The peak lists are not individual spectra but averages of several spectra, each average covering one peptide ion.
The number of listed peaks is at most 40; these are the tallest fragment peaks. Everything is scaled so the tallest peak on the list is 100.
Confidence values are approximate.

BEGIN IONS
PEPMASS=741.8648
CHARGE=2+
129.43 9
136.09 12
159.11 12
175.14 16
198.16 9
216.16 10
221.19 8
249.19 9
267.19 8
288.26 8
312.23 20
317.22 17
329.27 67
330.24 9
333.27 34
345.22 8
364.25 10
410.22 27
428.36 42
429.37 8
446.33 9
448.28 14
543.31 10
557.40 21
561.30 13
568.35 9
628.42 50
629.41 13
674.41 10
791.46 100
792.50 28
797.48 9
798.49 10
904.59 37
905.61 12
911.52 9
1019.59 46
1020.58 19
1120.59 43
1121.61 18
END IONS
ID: GGTFTDIYAEVPGR - very high, 99%
Molecular formula: C66H99N17O22
Calculated monoisotopic mass: 1481.7151 Da
Matched intensity: 74%
Backbone bonds with an ion: 10 of 13
Order not fixed by the main ion series: G1-T3, P12-G13
Assignments: 175.14 (y1), 329.27 (y3), 428.36 (y4), 557.40 (y5), 628.42 (y6), 791.46 (y7), 904.59 (y8), 1019.59 (y9), 1120.59 (y10), 216.16 (b3), 312.23 (y3-NH3), 198.16 (b3-H2O), 345.22 (b4-H2O), 446.33 (b5-H2O), 561.30 (b6-H2O), 674.41 (b7-H2O), 136.09 (Y immonium), 429.37 (y4 iso1), 629.41 (y6 iso1), 792.50 (y7 iso1), 905.61 (y8 iso1), 1020.58 (y9 iso1), 1121.61 (y10 iso1)

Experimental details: Organism of origin: Zea mays. Frag. method: HCD. The fragment scans are low resolution (about ±0.5 m/z).